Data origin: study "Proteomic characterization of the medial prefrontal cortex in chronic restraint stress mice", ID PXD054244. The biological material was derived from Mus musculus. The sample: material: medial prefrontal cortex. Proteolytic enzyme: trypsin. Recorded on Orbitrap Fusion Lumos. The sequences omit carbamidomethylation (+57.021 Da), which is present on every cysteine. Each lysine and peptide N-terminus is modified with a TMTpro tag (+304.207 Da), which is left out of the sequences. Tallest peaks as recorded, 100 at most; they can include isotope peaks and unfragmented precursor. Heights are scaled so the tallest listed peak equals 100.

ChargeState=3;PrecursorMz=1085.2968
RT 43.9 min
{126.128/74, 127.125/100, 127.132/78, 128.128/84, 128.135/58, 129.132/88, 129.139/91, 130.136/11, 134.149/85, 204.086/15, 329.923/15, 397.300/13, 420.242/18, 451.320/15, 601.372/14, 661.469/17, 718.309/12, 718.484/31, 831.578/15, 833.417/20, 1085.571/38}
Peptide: DQGPMLPEPPKNQSPVVLGPIK
Probability correct: 0.90
Formula: C129[13C]21H248N30[15N]6O40S | Calculated monoisotopic mass: 3252.8726 Da | Explained intensity: 88% | Bonds covered: 6 of 21 | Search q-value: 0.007 | Protein match: Microtubule-associated protein 6 (Map6, Q7TSJ2) | Residues: 819-840 | Observed mass: 3252.869 Da | Order not shown by the fragments: Q2-M5, L6-V17, P20-I21
Peaks accounted for: y1 451.320 | y3 661.469 | y4 718.484 | y5 831.578 | b1 420.242 | b5 833.417 | reporter 126.128 | reporter 127.125 | reporter 127.132 | reporter 128.128 | reporter 128.135 | reporter 129.132 | reporter 129.139 | reporter 130.136 | reporter 134.149